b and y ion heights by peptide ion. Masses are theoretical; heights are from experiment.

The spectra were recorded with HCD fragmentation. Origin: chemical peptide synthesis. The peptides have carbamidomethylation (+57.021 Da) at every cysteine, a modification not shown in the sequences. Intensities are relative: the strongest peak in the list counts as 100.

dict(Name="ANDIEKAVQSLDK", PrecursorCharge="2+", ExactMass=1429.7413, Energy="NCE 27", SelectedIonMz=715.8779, Mz=[147.1128, 262.1397, 375.2238, 462.2558, 509.2824, 565.8244, 590.3144, 623.3379, 671.3359, 680.3594, 689.3828, 742.3730, 760.4199, 841.4414, 888.5149, 969.5000, 1056.5320, 1169.6161, 1245.6685, 1284.6431], height=[14, 28, 11, 53, 1, 5, 49, 35, 38, 13, 50, 23, 100, 25, 2, 15, 4, 6, 1, 7], ion=["y1+", "y2+", "y3+", "y4+", "y9++", "y10++", "y5+", "y11++", "b6+", "y12++", "y6+", "b7+", "y7+", "b8+", "y8+", "b9+", "b10+", "b11+", "y11+", "b12+"])

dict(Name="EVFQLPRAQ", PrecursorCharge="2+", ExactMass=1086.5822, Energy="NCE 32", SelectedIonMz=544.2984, Mz=[229.1183, 236.1373, 374.2146, 376.1867, 471.2674, 504.2453, 584.3515, 617.3293, 712.4100, 859.4785], height=[14, 3, 3, 2, 100, 2, 45, 1, 27, 37], ion=["b2+", "y4++", "y3+", "b3+", "y4+", "b4+", "y5+", "b5+", "y6+", "y7+"])

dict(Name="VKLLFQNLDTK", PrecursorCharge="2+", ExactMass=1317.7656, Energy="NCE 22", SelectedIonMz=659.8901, Mz=[147.1128, 228.1707, 248.1605, 341.2547, 363.1874, 454.3388, 476.2715, 546.3084, 590.3144, 601.4072, 610.3559, 718.3730, 729.4658, 843.5087, 865.4414, 956.5928, 978.5255, 1071.6198, 1091.6095, 1172.6674], height=[9, 74, 100, 27, 10, 25, 4, 5, 12, 12, 40, 27, 7, 3, 56, 6, 52, 73, 100, 8], ion=["y1+", "b2+", "y2+", "b3+", "y3+", "b4+", "y4+", "y9++", "y5+", "b5+", "y10++", "y6+", "b6+", "b7+", "y7+", "b8+", "y8+", "b9+", "y9+", "b10+"])

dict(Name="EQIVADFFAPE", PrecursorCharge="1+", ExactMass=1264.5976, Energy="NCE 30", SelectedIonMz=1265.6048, Mz=[245.1132, 258.1085, 316.1503, 371.1925, 470.2609, 541.2980, 656.3250, 803.3934, 950.4618, 1021.4989], height=[69, 100, 21, 88, 33, 25, 22, 36, 26, 9], ion=["y2+", "b2+", "y3+", "b3+", "b4+", "b5+", "b6+", "b7+", "b8+", "b9+"])